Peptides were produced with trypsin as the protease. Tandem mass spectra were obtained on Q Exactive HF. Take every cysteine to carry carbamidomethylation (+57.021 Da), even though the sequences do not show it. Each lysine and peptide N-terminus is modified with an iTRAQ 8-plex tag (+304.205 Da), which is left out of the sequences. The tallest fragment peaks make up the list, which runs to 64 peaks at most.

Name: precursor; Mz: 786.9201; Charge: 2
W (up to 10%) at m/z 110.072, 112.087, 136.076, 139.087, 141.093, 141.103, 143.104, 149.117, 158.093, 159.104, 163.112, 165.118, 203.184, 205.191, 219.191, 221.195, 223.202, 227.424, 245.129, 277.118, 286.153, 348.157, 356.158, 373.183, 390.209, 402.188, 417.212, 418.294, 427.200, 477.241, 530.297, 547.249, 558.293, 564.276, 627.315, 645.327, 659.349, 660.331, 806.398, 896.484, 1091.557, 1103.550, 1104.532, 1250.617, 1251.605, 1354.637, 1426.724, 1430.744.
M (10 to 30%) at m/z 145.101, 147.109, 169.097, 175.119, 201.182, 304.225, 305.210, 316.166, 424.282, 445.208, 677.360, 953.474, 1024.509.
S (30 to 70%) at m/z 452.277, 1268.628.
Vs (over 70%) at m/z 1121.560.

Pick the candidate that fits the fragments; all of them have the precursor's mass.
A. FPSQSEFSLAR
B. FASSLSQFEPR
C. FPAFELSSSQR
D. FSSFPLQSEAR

It's C: FPAFELSSSQR.

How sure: very high, 99%
Interpreted peaks: [(175.119, "y1"), (390.209, "y3"), (477.241, "y4"), (564.276, "y5"), (677.360, "y6"), (806.398, "y7"), (953.474, "y8"), (1024.509, "y9"), (1121.560, "y10"), (452.277, "b1"), (896.484, "b5"), (158.093, "y1-NH3"), (286.153, "y2-NH3"), (373.183, "y3-NH3"), (547.249, "y5-NH3"), (659.349, "y6-H2O"), (660.331, "y6-NH3"), (1103.550, "y10-H2O"), (1104.532, "y10-NH3"), (424.282, "a1"), (141.103, "int PA-CO"), (169.097, "int PA"), (277.118, "int FE"), (316.166, "int PAF"), (348.157, "int AFE"), (445.208, "int PAFE"), (558.293, "int PAFEL"), (645.327, "int PAFELS"), (112.087, "imm. R-NH3")]